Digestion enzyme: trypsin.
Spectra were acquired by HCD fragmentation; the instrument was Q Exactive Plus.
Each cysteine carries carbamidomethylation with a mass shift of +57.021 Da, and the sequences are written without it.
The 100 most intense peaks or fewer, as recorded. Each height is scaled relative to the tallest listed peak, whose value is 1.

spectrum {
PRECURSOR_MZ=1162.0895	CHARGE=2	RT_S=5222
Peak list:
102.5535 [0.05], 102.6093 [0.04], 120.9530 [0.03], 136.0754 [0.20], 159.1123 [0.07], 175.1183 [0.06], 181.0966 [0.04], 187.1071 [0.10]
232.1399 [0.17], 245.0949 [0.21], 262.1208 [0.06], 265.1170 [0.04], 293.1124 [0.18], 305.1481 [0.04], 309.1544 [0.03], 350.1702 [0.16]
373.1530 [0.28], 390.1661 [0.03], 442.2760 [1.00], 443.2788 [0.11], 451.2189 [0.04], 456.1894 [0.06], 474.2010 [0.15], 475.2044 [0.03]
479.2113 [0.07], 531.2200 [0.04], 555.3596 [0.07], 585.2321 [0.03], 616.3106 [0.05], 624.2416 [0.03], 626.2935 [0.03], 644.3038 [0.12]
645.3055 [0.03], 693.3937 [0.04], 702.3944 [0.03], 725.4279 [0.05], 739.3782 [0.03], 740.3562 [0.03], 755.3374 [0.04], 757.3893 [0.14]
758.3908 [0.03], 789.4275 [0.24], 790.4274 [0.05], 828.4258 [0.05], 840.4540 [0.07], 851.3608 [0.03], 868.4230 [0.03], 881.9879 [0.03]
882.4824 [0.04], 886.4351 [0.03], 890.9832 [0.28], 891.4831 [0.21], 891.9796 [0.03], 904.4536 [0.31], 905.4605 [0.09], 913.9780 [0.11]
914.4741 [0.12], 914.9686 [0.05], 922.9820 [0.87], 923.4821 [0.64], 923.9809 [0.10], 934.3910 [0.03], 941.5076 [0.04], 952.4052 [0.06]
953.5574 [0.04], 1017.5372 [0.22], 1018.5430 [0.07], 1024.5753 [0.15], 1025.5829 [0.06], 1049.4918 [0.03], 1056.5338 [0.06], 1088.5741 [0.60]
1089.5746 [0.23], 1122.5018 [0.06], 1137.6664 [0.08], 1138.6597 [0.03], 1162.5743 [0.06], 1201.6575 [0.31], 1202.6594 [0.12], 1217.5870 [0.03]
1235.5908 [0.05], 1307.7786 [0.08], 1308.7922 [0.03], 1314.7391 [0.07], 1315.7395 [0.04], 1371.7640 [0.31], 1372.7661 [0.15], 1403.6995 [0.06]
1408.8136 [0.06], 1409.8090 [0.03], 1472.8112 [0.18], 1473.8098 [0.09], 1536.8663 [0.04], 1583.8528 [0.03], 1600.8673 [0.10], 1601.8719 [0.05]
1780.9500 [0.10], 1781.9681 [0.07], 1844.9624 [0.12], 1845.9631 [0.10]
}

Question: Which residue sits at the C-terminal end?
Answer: The residue is arginine (R).

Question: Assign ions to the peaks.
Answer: [(175.12, "y1 +R"), (232.14, "y2 +G"), (442.28, "y4 +PI"), (555.36, "y5 +I"), (702.39, "y6 +M[Oxidation]"), (789.43, "y7 +S"), (904.45, "y8 +D"), (1017.54, "y9 +I"), (1088.57, "y10 +A"), (1201.66, "y11 +I"), (1314.74, "y12 +L"), (1371.76, "y13 +G"), (1472.81, "y14 +T"), (1600.87, "y15 +Q"), (1844.96, "y17 +PM[Oxidation]"), (922.98, "y17++"), (187.11, "b2 +SV"), (350.17, "b3 +Y"), (479.21, "b4 +E"), (851.36, "b7 +PM[Oxidation]Q"), (952.41, "b8 +T"), (1122.50, "b10 +GL"), (1235.59, "b11 +I"), (725.43, "y7-CH4SO"), (840.45, "y8-CH4SO"), (886.44, "y8-H2O"), (1024.58, "y10-CH4SO"), (1137.67, "y11-CH4SO"), (1408.81, "y14-CH4SO"), (1536.87, "y15-CH4SO"), (1583.85, "y15-NH3"), (1780.95, "y17-CH4SO"), (890.98, "y17-CH4SO++"), (913.98, "y17-H2O++"), (934.39, "b8-H2O"), (1217.59, "b11-H2O"), (159.11, "a2"), (451.22, "a4"), (245.09, "internal-PM[Oxidation]"), (265.12, "internal-YE-CO"), (293.11, "internal-YE"), (373.15, "internal-PM[Oxidation]Q"), (390.17, "internal-YEP"), (474.20, "internal-PM[Oxidation]QT"), (531.22, "internal-PM[Oxidation]QTG"), (644.30, "internal-PM[Oxidation]QTGL"), (136.08, "Imm-Y"), (443.28, "y4 13C"), (475.20, "internal-PM[Oxidation]QT 13C"), (645.31, "internal-PM[Oxidation]QTGL 13C"), (790.43, "y7 13C"), (891.48, "y17-CH4SO++ 13C"), (891.98, "y17-CH4SO++ 13C2"), (905.46, "y8 13C"), (914.47, "y17-H2O++ 13C"), (914.97, "y17-H2O++ 13C2"), (923.48, "y17++ 13C"), (923.98, "y17++ 13C2"), (1018.54, "y9 13C"), (1025.58, "y10-CH4SO 13C"), (1089.57, "y10 13C"), (1138.66, "y11-CH4SO 13C"), (1202.66, "y11 13C"), (1315.74, "y12 13C"), (1372.77, "y13 13C"), (1409.81, "y14-CH4SO 13C"), (1473.81, "y14 13C"), (1601.87, "y15 13C"), (1781.97, "y17-CH4SO 13C"), (1845.96, "y17 13C")]

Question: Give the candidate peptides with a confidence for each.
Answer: SVYEPM[Oxidation]QTGLIAIDSM[Oxidation]IPIGR [99%]

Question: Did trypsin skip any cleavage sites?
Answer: The peptide contains none.

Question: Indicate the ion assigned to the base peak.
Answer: mz=442.2760; ion=y4; description=the last 4 residues (PIGR), charge 1+

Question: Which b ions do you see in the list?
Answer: b2, b3, b4, b7, b8, b10 and b11.